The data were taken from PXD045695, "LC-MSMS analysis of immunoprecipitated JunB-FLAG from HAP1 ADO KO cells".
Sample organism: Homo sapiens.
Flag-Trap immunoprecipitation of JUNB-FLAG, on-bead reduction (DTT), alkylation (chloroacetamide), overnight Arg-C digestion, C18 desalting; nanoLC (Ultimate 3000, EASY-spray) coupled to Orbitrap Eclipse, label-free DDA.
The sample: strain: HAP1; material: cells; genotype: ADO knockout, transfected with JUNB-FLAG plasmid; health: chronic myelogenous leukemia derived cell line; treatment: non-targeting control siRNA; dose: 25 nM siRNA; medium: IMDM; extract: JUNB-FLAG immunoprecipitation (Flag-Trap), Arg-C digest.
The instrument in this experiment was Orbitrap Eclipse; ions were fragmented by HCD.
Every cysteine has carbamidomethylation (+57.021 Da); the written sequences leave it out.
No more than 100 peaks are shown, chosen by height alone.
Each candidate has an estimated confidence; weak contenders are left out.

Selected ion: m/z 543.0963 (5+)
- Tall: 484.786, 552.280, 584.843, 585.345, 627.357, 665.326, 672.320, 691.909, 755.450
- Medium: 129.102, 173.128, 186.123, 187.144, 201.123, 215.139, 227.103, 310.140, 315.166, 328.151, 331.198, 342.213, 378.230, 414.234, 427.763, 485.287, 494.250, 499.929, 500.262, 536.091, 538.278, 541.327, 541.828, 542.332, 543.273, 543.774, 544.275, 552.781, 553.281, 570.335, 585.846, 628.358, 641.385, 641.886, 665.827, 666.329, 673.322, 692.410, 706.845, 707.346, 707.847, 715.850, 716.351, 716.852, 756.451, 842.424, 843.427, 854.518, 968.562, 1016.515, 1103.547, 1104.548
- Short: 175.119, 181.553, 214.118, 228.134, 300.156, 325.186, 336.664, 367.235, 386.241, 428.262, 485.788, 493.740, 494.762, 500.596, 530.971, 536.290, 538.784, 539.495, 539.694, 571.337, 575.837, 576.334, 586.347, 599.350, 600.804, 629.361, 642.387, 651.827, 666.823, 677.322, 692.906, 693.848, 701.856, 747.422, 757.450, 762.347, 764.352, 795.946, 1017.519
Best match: KNVKEGCTVSPETISLNVKGPGLQR
Probability: 0.99
Alternative assignments: none in contention
Elemental formula: C115H199N35O38S; Theoretical neutral mass: 2710.4436 Da; Bonds covered: 15 of 24; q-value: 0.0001; Protein match: Dynamin-like GTPase OPA1, mitochondrial (OPA1, O60313); Protein positions: 369-393; Species: Homo sapiens; Neutral mass: 2710.445 Da; Residues whose order the peaks leave open: K1-V3, K4-E5, G6-V9, P21-Q24
Fragment assignments: internal TV-CO = 173.13, y1 = 175.12, internal KG = 186.12, internal TI-CO = 187.14, internal TV = 201.12, internal NV = 214.12, internal TI = 215.14, internal PE = 227.10, internal LN = 228.13, internal PET-H2O = 310.14, internal KEG = 315.17, b3-NH3 = 325.19, internal PET = 328.15, b3 = 342.21, y7++ = 378.23, internal VKEG = 414.23, y8++ = 427.76, y8++ M+1 = 428.26, y9++ = 484.79, y9++ M+1 = 485.29, y9++ M+2 = 485.79, p-H2O^5 = 539.50, p-NH3^5 = 539.69, y10++ = 541.33, y10++ M+1 = 541.83, y10++ M+2 = 542.33, b10++ = 552.28, b10++ M+1 = 552.78, b10++ M+2 = 553.28, y5 = 570.34, y5 M+1 = 571.34, y11-H2O++ = 575.84, y11-H2O++ M+1 = 576.33, y11++ = 584.84, y11++ M+1 = 585.35, y11++ M+2 = 585.85, y11++ M+3 = 586.35, b5 = 599.35, b11++ = 600.80, y6 = 627.36, y6 M+1 = 628.36, y6 M+2 = 629.36, y12++ = 641.39, y12++ M+1 = 641.89, y12++ M+2 = 642.39, b12++ = 665.33, b12++ M+1 = 665.83, b12++ M+2 = 666.33, y13++ = 691.91, y13++ M+1 = 692.41, y13++ M+2 = 692.91, b13-H2O++ = 706.85, b13-H2O++ M+1 = 707.35, b13-H2O++ M+2 = 707.85, b13++ = 715.85, b13++ M+1 = 716.35, b13++ M+2 = 716.85, y14-H2O++ = 747.42, y7 = 755.45, y7 M+1 = 756.45, y7 M+2 = 757.45, y15-H2O++ = 795.95, y8 = 854.52, y9 = 968.56, b9 = 1016.52, b9 M+1 = 1017.52, b10 = 1103.55, b10 M+1 = 1104.55